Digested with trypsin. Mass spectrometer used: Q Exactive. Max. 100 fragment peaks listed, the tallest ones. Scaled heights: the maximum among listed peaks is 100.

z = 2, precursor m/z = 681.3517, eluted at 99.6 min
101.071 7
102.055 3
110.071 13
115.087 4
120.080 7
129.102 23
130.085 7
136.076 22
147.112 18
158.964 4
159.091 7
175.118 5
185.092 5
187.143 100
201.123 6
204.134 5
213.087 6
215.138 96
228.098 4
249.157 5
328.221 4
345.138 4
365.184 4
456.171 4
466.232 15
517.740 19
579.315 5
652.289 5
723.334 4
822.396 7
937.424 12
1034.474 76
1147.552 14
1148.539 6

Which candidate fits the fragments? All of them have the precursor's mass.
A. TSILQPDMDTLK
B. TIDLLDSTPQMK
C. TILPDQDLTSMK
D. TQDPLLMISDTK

C, TILPDQDLTSMK. Looking at matched b and y ions, we get 1 for A, 3 for B, 11 for C and 2 for D.

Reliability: 99%
Marked peaks: 187.143 is a2, 215.138 is b2, 1034.474 is y9, 129.102 is y1-H2O, 517.740 is y9²⁺, 147.112 is y1, 466.232 is y4, 1147.552 is y10, 937.424 is y8, 822.396 is y7, 101.071 is imm Q, 130.085 is y1-NH3, 213.087 is int. PD, 579.315 is y5, 185.092 is int. PD-CO, 456.171 is int. PDQD, 328.221 is b3, 365.184 is y3